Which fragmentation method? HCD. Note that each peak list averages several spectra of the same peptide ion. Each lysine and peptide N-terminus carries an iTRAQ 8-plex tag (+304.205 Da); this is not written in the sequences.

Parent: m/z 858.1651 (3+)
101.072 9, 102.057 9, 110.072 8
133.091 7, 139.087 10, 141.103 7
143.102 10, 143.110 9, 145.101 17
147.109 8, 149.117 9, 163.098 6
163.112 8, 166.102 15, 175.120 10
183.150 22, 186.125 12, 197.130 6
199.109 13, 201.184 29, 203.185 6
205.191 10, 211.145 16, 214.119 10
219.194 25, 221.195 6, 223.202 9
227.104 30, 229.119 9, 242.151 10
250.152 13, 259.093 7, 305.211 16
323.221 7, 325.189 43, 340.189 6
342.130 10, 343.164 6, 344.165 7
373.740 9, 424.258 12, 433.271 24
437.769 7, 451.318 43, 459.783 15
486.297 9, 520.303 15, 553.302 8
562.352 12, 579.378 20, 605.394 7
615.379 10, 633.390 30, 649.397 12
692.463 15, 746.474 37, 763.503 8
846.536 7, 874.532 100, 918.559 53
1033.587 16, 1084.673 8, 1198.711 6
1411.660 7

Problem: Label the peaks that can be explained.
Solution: 874.532 b5 | 918.559 y5 | 451.318 y1 | 325.189 internal-PLN | 746.474 b4 | 633.390 b3 | 227.104 internal-PE | 433.271 b1 | 183.150 internal-PL-CO | 579.378 y2 | 305.211 intact tag | 211.145 internal-PL | 1033.587 y6 | 692.463 y3 | 520.303 b2 | 459.783 y5^2 | 199.109 internal-PE-CO | 186.125 internal-NV-CO | 562.352 y2-NH3 | 424.258 internal-PLNV | 242.151 internal-LQ | 214.119 internal-NV | 342.130 internal-DPE | 615.379 b3-H2O | 102.057 imm(E) | 101.072 imm(Q) | 229.119 internal-VE | 1084.673 b7 | 553.302 internal-PLNVE | 846.536 a5 | 605.394 a3 | 343.164 internal-NVE | 340.189 internal-PEI | 1198.711 b8

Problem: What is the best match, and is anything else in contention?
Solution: QSLLQPLNVEIDPEIQK
Confidence in the match: 0.99